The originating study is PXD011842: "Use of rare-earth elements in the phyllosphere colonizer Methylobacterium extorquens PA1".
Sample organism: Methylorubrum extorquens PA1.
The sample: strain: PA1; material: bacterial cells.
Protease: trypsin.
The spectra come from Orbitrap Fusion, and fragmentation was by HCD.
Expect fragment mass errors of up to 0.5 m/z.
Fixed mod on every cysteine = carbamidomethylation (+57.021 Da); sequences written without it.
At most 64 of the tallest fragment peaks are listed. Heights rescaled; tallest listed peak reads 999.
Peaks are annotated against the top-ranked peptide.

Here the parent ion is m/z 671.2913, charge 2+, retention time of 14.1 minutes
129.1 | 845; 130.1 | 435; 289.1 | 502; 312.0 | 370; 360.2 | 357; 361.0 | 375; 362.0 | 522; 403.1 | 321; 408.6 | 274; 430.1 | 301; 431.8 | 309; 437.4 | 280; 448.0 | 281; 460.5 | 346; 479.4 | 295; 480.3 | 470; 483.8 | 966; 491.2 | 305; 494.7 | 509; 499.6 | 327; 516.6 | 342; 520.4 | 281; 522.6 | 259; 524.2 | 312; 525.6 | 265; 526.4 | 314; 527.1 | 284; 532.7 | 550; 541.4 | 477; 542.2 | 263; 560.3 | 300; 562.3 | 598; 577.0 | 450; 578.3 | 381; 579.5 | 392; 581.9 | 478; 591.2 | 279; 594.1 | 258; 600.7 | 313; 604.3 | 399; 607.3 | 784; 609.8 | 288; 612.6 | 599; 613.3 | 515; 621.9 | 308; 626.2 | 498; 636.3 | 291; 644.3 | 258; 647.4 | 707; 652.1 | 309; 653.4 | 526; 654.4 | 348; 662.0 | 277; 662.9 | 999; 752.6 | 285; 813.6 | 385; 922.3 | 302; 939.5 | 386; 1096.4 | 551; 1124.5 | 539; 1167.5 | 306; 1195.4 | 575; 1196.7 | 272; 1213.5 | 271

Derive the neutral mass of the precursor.
From (m/z − 1.00728) × 2 we get 1340.568 Da.

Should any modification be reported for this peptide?
No, none.

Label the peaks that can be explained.
y3+ at 289.1, y8++ at 483.8, y9++ at 541.4, b5+ at 647.4, b7+ at 939.5, b9+ at 1124.5, y1-H2O+ at 129.1

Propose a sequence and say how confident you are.
1. MEDRDYENAAK: almost certain, 99%

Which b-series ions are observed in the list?
b5, b7 and b9.

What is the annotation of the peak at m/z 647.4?
m/z 647.4 is identified as b5+, representing the first 5 residues (MEDRD), charge 1+.

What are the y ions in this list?
y3, y8 and y9.

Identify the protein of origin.
Outer membrane protein assembly factor BamD (bamD, A0A2N9AQJ1), residues 59 to 69.